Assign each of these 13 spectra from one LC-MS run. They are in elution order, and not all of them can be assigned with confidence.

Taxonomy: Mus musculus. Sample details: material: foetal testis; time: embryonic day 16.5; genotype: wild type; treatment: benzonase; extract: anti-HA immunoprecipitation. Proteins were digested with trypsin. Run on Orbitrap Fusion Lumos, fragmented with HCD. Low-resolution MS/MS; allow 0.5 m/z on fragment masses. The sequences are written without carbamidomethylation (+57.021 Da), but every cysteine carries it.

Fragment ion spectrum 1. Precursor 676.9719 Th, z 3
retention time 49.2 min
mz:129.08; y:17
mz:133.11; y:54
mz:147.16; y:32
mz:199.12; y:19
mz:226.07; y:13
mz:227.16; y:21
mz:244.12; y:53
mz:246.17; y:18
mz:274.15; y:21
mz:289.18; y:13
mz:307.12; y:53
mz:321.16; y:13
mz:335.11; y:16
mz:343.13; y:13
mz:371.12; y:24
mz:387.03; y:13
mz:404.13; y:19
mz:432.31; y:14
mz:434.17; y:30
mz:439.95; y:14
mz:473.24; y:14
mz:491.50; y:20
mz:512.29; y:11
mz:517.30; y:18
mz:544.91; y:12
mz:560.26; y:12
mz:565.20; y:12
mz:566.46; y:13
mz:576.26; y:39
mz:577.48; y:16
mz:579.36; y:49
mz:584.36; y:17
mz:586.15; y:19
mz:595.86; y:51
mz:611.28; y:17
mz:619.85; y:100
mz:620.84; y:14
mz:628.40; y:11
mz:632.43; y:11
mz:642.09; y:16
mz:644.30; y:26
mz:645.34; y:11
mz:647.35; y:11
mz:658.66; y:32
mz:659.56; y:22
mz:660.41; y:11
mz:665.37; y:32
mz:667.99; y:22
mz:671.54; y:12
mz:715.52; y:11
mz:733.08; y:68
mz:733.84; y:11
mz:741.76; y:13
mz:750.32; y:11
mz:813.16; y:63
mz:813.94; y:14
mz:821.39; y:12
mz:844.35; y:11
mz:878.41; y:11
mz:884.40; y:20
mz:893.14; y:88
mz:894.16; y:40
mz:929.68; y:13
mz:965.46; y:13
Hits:
1. DQCCIISGESGAGKTESTK at M+1 (firm, 99%)
Peaks accounted for:
y1-H2O	129.08
y1	147.16
b2-H2O	226.07
b2-NH3	227.16
b2	244.12
y3	335.11
b3	404.13
y9^2+	439.95
y5	565.20
y13^2+	619.85
y15^2+	733.08
y7	750.32
y16^2+	813.16
y8	821.39
y9	878.41
y17^2+	893.14
y10	965.46

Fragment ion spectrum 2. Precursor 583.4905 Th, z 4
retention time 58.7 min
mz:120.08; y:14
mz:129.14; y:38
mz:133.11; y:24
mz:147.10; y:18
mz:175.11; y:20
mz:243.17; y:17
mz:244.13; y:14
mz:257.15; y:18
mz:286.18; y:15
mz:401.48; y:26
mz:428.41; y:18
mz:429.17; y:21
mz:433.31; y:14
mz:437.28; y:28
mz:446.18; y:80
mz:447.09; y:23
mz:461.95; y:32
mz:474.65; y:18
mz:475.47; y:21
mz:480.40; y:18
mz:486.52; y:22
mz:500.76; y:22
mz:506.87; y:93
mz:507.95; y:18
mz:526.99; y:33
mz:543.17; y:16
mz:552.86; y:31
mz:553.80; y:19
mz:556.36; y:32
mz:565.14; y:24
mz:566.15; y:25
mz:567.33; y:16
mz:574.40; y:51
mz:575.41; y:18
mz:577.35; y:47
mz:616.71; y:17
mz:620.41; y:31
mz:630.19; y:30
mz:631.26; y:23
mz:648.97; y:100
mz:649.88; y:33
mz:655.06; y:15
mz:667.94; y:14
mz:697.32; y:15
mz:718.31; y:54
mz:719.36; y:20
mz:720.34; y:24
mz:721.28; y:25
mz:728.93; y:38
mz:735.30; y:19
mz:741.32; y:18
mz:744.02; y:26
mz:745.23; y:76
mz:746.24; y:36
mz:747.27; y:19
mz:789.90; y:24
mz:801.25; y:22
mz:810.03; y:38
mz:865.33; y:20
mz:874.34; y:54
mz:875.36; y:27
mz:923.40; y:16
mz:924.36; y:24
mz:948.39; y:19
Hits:
1. RECPSDECGAGVFM[+15.9949]GSHFDR at M+1 (firm, 99%)
Peaks accounted for:
imm(F)	120.08
a1	129.14
y1	175.11
b2	286.18
b3-NH3	429.17
y7^2+ or y12^3+	433.31
y3	437.28
b3	446.18
b3 isotope	447.09
y13^3+	486.52
y8^2+	506.87
b4	543.17
y4	574.40
y4 isotope	575.41
y11^2+	620.41
b5	630.19
y12^2+	648.97
y6	718.31
y6 isotope	719.36
y13^2+	728.93
b6	745.23
b6 isotope	746.24
y7	865.33
b7	874.34
b7 isotope	875.36

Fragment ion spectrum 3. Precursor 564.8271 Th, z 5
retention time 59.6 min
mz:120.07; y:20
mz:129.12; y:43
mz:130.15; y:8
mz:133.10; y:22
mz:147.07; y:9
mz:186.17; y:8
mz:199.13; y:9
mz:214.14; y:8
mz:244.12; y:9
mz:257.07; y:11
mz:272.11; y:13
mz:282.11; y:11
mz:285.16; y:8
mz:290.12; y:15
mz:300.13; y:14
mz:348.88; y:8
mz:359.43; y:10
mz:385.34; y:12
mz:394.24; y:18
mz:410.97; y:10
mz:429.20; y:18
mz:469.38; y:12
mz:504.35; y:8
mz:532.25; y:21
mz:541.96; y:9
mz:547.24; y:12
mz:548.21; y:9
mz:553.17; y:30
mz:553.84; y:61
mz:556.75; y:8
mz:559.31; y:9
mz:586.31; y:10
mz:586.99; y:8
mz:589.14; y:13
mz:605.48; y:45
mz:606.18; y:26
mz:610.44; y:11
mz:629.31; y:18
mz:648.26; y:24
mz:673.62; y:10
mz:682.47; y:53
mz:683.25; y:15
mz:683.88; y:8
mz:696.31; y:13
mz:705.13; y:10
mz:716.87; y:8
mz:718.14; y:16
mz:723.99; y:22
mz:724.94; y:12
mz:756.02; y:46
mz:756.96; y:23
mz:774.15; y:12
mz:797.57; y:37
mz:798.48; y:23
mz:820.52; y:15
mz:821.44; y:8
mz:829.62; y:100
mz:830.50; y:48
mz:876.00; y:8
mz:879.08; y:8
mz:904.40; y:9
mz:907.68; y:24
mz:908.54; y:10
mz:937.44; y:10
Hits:
1. ECPSDECGAGVFM[+15.9949]GSHFDRHYCGK at M+1 (firm, 99%)
Peaks accounted for:
imm(F)	120.07
y1-H2O	129.12
y1	147.07
y2-H2O	186.17
b2-H2O	272.11
b2	290.12
y6^2+	410.97
y8^2+	541.96
b5	589.14
y15^3+	605.48
y9^2+	610.44
y17^3+	648.26
y11^2+	682.47
b6	718.14
y12^2+	756.02
y6 or y13-H2O^2+	820.52
y13^2+	829.62
y14^2+	879.08
y15^2+	907.68

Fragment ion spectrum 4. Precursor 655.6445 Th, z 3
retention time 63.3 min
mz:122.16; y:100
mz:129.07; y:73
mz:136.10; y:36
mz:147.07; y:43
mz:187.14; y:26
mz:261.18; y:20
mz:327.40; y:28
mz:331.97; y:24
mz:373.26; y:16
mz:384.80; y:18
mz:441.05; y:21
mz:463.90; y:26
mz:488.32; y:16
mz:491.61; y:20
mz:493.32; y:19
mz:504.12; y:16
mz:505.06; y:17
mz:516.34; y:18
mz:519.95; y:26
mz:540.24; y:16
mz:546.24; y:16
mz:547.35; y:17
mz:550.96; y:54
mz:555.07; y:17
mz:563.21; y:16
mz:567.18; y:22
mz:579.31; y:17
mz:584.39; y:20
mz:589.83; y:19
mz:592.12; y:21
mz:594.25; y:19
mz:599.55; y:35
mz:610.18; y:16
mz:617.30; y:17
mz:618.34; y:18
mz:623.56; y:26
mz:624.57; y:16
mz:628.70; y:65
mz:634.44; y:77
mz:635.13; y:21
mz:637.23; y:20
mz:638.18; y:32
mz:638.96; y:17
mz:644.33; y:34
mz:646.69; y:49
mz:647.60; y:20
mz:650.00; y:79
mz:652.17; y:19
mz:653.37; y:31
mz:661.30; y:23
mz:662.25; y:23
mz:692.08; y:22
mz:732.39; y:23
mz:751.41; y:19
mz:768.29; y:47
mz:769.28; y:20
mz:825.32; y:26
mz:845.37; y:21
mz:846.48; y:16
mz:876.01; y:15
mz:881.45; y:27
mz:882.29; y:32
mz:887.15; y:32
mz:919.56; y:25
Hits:
1. KGTDIM[+15.9949]YTGTLDCW[+3.9949]RK (good, 85%)
Peaks accounted for:
y1-H2O	129.07
imm(Y)	136.10
y1	147.07
y5^2+	384.80
b8^2+	463.90
y3	493.32
b11^2+	599.55
parent-H2O^3+	650.00
y10^2+	652.17
y4	653.37
b6	662.25
y5	768.29
y5 isotope	769.28
b7	825.32
y6	881.45

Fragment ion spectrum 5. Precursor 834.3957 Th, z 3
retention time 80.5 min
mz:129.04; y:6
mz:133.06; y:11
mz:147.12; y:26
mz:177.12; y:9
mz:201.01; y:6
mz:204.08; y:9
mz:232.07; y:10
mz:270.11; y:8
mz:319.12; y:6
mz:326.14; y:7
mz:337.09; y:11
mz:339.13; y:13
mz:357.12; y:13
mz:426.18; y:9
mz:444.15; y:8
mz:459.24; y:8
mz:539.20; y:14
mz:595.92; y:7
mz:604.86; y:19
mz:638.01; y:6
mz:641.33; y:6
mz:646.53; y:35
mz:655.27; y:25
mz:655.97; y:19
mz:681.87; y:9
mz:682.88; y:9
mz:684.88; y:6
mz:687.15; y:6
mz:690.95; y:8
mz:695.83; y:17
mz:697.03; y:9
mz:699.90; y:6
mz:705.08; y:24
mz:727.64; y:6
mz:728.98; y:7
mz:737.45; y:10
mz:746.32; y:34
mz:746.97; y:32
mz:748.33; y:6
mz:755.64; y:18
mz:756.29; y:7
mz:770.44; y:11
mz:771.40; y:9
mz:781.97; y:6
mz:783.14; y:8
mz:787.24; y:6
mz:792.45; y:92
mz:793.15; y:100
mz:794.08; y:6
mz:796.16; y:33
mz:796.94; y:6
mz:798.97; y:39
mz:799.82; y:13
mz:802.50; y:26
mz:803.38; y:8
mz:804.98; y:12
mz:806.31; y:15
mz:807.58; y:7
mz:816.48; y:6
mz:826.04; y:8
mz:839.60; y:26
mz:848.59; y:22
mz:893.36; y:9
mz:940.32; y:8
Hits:
1. TNHIGHTGYLNTVTVSPDGSLCAS (good, 90%)
Peaks accounted for:
y2	177.12
y3-H2O	319.12
y3	337.09
b11^2+	604.86
b12-H2O^2+	646.53
b12^2+	655.27
b13^2+	705.08
b14-H2O^2+	746.32
b14^2+	755.64
b15-H2O^2+	796.16
b15^2+	804.98
y8	806.31
b16-H2O^2+	839.60
b16^2+	848.59
y9	893.36

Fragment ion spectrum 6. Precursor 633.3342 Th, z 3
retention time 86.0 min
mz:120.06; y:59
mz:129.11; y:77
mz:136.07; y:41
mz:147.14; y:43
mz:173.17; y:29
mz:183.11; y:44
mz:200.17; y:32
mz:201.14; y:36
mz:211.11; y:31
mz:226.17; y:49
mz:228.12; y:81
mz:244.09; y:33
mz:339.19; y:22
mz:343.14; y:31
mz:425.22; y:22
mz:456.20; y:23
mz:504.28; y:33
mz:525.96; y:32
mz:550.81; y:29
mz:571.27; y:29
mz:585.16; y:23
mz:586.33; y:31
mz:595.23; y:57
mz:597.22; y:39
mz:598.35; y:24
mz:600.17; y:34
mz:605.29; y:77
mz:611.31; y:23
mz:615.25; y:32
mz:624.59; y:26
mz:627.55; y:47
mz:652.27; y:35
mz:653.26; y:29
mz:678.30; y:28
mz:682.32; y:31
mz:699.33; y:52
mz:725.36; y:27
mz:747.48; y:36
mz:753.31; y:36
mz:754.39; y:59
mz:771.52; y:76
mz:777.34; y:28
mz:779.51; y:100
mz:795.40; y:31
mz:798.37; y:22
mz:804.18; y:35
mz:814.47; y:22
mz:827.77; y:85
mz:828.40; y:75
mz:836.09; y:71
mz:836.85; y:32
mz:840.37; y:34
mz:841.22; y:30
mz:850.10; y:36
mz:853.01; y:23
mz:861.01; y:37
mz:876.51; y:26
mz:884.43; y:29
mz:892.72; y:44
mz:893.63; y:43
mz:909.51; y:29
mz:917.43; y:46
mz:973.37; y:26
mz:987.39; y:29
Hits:
1. DKLNN[+0.9840]LVLFDKATYDK (tentative, 50%)
2. DKLN[+0.9840]NLVLFDKATYDK (tentative, 45%)
The site of the modification is ambiguous.
Peaks accounted for, taking the likeliest candidate:
imm(F)	120.06
y1-H2O	129.11
imm(Y)	136.07
y1	147.14
b2	244.09
b3-H2O	339.19
y3	425.22
b8^2+	456.20
y9^2+	550.81
b5	586.33
y15^3+	595.23
y5	597.22
y10^2+	600.17
parent-H2O^3+	627.55
b12-NH3^2+ or b12-H2O^2+	678.30
b6	699.33
y6	725.36
y13^2+	771.52
b7	798.37
y14^2+	827.77
y7	840.37
b15^2+	876.51
y8	987.39

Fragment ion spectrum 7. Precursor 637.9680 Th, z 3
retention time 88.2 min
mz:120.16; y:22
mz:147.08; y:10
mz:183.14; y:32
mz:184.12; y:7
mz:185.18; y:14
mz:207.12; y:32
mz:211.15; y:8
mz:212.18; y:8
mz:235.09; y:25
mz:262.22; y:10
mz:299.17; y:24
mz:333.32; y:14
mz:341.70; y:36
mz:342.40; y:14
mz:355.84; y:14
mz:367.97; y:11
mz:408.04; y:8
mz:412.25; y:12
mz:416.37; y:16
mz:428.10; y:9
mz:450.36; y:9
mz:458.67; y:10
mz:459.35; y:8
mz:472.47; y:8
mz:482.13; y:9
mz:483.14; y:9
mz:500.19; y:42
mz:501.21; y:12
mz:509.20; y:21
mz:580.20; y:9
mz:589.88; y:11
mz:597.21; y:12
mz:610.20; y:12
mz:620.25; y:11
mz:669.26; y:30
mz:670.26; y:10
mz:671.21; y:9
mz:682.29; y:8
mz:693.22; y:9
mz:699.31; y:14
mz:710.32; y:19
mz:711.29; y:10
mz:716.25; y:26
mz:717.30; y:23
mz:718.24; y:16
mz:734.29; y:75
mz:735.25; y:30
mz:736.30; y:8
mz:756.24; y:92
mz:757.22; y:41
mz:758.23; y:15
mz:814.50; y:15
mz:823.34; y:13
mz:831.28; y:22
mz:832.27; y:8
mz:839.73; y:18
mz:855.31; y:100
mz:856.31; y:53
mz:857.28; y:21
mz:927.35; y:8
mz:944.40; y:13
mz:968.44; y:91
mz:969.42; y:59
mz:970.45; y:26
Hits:
1. FSPNSSNPIIVSCGW[+3.9949]DK (good, 85%)
Peaks accounted for:
y1	147.08
a2	207.12
b2	235.09
y2	262.22
b8^2+	416.37
b4-H2O or y7^2+	428.10
y4	509.20
y10^2+	589.88
b6	620.25
y5	669.26
y5 isotope	670.26
b7-H2O	716.25
b7	734.29
b7 isotope	735.25
y6	756.24
y6 isotope	757.22
b8	831.28
b8 isotope	832.27
y7	855.31
y7 isotope	856.31
b9	944.40
y8	968.44
y8 isotope	969.42

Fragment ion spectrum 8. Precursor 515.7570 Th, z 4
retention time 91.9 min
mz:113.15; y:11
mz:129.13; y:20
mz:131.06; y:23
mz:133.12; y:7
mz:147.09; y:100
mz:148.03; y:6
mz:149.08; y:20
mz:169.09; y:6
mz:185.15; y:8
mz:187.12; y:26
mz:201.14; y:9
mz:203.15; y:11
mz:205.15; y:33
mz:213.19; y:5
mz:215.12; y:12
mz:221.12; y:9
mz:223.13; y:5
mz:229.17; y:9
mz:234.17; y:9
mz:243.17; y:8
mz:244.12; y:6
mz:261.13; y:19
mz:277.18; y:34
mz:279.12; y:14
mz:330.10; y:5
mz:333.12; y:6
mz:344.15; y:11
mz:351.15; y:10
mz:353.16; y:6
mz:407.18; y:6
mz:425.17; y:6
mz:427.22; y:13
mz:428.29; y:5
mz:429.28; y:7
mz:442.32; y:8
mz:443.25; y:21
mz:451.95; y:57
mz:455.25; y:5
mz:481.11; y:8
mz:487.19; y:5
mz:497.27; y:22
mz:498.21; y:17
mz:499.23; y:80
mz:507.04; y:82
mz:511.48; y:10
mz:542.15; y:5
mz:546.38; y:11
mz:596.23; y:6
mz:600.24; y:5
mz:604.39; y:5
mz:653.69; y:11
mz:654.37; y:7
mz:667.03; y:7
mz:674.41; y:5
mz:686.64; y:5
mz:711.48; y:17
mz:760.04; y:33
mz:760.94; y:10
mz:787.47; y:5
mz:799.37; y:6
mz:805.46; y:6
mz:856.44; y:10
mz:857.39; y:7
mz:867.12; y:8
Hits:
1. VDIDVPDVDVHGPDW[+3.9949]HLK (fair, 80%)
Peaks accounted for:
y1-H2O	129.13
y1	147.09
a2	187.12
b2	215.12
y2-NH3	243.17
b4-H2O	425.17
b4	443.25
y8^2+	497.27
y13^3+	507.04
parent-H2O^4+	511.48
b5	542.15
y10^2+	604.39
y11^2+	653.69
y12^2+	711.48
y13^2+	760.04
y6	799.37
y7	856.44
y7 isotope	857.39
y15^2+	867.12

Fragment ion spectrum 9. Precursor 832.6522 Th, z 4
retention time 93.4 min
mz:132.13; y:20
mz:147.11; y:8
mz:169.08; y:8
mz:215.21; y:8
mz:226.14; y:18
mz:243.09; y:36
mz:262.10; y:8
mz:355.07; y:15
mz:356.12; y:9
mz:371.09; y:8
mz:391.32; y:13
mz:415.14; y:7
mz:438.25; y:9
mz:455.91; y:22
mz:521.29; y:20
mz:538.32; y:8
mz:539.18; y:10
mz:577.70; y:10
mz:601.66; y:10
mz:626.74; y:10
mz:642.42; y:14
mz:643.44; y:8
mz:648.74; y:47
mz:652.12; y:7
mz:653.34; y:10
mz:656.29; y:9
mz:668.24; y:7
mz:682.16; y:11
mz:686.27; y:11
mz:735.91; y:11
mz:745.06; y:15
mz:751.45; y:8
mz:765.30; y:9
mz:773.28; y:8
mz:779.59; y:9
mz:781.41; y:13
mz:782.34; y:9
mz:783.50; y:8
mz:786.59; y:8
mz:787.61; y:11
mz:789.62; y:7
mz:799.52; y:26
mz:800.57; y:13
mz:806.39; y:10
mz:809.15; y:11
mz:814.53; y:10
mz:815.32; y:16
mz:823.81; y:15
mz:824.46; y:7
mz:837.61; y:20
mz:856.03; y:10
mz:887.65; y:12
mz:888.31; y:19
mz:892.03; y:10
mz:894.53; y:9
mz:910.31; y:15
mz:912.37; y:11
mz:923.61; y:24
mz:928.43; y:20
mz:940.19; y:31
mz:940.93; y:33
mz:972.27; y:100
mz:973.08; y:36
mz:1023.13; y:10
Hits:
1. NQPGSTLTEILETPATGQQELEHAKDM[+15.9949]ESR at M+1 (good, 95%)
Peaks accounted for:
a2	215.21
b2-NH3	226.14
b2	243.09
y2	262.10
y3	391.32
y4-NH3 or b10^2+	521.29
y4	538.32
y17^3+	648.74
y5	653.34
y12^2+	745.06
y6	781.41
b8	799.52
b8 isotope	800.57
y13^2+	809.15
y14^2+ or y22-H2O^3+	837.61
b17^2+	856.03
y15^2+	888.31
y16^2+	923.61
b9	928.43
y17^2+	972.27

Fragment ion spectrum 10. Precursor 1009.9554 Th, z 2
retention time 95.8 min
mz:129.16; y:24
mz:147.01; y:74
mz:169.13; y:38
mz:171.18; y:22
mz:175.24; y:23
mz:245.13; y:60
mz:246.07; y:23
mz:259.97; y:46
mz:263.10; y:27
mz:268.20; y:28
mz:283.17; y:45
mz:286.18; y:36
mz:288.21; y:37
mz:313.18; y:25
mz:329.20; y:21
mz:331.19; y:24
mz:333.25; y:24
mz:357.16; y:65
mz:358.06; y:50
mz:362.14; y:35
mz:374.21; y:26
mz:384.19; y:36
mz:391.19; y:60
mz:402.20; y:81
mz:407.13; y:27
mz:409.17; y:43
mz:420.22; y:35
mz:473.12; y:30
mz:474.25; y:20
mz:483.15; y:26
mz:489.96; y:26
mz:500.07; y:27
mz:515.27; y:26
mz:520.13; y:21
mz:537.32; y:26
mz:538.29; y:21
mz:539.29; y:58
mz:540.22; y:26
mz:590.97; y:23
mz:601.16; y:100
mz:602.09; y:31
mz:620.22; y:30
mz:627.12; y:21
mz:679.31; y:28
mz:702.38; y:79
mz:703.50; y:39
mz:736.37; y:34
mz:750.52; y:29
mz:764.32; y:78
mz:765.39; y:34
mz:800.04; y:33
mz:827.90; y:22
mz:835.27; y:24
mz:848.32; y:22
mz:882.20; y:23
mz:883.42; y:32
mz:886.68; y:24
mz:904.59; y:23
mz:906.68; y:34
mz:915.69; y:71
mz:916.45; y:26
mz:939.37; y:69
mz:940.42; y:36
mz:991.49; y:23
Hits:
1. TSPVCSM[+15.9949]NWGFDSISSVK at M+1 (firm, 99%)
Peaks accounted for:
y1-H2O	129.16
y1	147.01
b2-H2O	171.18
b3-H2O	268.20
b3	286.18
y3	333.25
y4	420.22
y5-H2O	515.27
y6	620.22
y8	882.20
y16^2+	915.69
y9	939.37
y9 isotope	940.42

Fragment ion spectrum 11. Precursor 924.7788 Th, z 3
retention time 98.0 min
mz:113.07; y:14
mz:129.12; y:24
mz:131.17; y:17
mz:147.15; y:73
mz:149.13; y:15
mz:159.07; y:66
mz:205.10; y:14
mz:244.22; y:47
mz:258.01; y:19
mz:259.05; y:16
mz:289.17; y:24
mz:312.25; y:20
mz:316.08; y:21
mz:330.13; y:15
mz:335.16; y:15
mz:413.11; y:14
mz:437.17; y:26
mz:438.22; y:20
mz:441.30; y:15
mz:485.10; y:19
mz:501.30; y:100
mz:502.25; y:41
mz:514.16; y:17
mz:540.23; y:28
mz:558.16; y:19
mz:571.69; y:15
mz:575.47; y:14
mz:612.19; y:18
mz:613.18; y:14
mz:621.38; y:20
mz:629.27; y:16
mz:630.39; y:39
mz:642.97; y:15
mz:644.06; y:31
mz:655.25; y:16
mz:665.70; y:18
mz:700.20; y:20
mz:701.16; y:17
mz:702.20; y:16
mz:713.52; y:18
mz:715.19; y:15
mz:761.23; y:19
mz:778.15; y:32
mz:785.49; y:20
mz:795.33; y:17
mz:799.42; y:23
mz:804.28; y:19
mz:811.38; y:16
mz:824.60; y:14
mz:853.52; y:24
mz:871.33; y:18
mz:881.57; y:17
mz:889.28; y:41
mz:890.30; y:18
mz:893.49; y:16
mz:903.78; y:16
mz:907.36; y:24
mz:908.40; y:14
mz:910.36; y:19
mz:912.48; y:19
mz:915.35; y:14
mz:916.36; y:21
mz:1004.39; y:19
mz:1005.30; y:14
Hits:
1. LKEVDDVLGGAAAWENVDSTAEPCPK at M+1 (firm, 99%)
Peaks accounted for:
y1-H2O	129.12
y1	147.15
imm(W)	159.07
y2	244.22
y4	501.30
y4 isotope	502.25
y5	630.39
b6	700.20
b14^2+	713.52
b15^2+	778.15
b7	799.42
y8	889.28
y8 isotope	890.30
b8	912.48
y9	1004.39
y9 isotope	1005.30

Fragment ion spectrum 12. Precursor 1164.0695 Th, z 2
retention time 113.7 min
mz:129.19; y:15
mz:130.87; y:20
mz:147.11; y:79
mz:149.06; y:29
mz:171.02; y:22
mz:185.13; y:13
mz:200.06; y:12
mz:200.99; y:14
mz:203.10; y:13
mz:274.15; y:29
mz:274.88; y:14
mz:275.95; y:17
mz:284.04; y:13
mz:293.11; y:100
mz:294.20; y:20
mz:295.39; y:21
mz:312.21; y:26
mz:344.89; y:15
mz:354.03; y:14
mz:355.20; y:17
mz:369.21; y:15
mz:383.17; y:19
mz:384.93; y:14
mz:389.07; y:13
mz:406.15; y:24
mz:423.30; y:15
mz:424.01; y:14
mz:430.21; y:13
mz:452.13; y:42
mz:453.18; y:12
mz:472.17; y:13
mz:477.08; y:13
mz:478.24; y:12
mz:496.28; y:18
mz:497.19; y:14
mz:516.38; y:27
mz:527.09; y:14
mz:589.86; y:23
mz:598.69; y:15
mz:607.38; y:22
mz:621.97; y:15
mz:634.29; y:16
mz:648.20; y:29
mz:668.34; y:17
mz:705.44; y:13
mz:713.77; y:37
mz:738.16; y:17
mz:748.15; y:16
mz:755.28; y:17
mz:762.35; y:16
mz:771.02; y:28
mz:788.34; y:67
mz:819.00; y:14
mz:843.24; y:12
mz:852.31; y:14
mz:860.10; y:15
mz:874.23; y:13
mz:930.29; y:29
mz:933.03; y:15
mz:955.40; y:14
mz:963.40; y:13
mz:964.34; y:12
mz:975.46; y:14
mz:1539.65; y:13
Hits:
1. ADHQPLTEASYVNLPTIALCN (firm, 99%)
Peaks accounted for:
y2	293.11
y3-NH3	389.07
y3	406.15
b4	452.13
b4 isotope	453.18
y4	477.08
b11^2+	607.38
a6	634.29
b13^2+	713.77
y7	788.34
b15^2+	819.00
b9	963.40
b14	1539.65

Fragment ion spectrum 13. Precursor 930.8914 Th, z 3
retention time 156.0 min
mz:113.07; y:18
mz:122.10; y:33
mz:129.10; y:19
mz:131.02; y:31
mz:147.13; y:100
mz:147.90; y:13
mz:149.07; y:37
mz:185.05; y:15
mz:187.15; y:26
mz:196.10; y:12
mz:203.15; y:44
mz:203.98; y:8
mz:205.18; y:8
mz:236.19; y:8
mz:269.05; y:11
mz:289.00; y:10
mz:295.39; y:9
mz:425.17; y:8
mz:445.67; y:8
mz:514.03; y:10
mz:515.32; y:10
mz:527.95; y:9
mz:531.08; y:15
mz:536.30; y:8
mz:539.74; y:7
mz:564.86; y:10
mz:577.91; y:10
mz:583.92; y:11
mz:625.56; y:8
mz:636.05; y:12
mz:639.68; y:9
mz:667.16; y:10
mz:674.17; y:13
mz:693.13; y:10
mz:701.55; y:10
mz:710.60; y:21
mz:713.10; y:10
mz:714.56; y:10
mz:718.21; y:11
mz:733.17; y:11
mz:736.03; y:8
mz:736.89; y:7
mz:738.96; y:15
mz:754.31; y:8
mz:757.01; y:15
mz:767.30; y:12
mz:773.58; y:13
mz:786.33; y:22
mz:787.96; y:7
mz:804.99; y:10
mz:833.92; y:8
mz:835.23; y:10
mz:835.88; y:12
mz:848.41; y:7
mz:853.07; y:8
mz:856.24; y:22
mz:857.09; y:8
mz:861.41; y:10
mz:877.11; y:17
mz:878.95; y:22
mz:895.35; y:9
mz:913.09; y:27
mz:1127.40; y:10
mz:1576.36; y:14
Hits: no peptide assigned